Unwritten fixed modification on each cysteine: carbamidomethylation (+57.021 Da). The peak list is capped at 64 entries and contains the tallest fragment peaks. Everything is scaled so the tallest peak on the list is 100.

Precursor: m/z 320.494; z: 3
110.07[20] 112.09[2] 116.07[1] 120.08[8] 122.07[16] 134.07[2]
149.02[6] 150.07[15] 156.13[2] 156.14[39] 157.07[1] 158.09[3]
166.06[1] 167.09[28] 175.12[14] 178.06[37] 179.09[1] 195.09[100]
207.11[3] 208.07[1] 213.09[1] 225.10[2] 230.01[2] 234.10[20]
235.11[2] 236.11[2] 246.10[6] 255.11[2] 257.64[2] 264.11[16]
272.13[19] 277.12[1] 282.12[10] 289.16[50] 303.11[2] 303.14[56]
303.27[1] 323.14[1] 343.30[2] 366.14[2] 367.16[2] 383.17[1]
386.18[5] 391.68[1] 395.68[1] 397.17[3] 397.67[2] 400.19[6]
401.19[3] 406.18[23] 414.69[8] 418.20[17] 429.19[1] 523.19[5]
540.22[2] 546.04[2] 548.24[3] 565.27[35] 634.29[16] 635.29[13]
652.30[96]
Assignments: 175.12 = y1 | 289.16 = y2 | 418.20 = y3 | 565.27 = y4 | 652.30 = y5 | 158.09 = y1-17 | 272.13 = y2-17 | 400.19 = y3-18 | 548.24 = y4-17 | 634.29 = y5-18 | 386.18 = y6-18^2+ | 414.69 = y7-18^2+ | 167.09 = int GH-28 | 195.09 = int GH | 207.11 = int SF-28 | 225.10 = int HS | 235.11 = int SF | 264.11 = int GHS-18 | 277.12 = int FE | 282.12 = int GHS | 429.19 = int GHSF | 110.07 = imm H | 112.09 = imm R-17 | 120.08 = imm F
Candidates, best first:
#1 IGHSFENR [confident]
Chemical formula: C41H62N14O13
Theoretical neutral mass: 958.4621 Da
Share of listed intensity explained: 62%
Protein: Carboxypeptidase A4 (CPA4, Q9UI42)
Position in protein: 149-156
Species: Homo sapiens

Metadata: The sample was sourced from Homo sapiens. The proteins underwent trypsin digestion. Peptide fragmentation: HCD.